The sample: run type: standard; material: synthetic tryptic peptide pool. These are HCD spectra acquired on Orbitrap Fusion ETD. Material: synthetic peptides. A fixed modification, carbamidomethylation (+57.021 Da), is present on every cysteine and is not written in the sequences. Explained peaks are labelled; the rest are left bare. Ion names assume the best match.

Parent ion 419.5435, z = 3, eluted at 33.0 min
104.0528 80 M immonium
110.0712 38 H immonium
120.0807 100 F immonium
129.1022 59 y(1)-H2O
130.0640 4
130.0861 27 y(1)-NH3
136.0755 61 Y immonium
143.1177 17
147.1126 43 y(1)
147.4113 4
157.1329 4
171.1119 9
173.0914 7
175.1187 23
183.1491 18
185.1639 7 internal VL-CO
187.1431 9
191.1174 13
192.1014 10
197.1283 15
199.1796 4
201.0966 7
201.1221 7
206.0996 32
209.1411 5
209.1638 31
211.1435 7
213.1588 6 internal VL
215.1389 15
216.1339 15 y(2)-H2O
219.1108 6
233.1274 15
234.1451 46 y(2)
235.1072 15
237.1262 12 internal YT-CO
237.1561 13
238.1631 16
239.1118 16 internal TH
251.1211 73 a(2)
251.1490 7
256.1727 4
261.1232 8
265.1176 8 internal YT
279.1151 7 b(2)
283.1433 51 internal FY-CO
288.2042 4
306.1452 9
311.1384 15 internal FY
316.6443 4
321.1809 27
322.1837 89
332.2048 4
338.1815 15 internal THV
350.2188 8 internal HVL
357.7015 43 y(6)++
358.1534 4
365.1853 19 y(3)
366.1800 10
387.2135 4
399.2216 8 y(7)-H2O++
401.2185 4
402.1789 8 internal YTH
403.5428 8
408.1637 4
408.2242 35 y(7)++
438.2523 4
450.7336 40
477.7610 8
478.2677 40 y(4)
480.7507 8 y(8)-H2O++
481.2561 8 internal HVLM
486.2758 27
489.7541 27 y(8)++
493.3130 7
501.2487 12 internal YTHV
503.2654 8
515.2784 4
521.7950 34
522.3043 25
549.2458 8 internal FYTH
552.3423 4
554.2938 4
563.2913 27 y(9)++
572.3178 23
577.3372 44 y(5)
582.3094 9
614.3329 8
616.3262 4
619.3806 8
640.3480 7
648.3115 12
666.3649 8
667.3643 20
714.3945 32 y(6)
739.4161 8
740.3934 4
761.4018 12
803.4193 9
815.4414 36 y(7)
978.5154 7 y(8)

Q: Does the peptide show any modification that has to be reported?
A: No.

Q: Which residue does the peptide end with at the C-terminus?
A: Lysine, i.e. K.

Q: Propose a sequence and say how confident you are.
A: MFYTHVLMSK [confident, 99%]

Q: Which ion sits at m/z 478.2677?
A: m/z: 478.2677 | Ion: y(4) | Description: the last 4 residues (LMSK), charge 1+

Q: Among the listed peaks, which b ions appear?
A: b2.

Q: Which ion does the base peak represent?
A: The ion F immonium accounts for m/z 120.0807: the immonium ion of phenylalanine.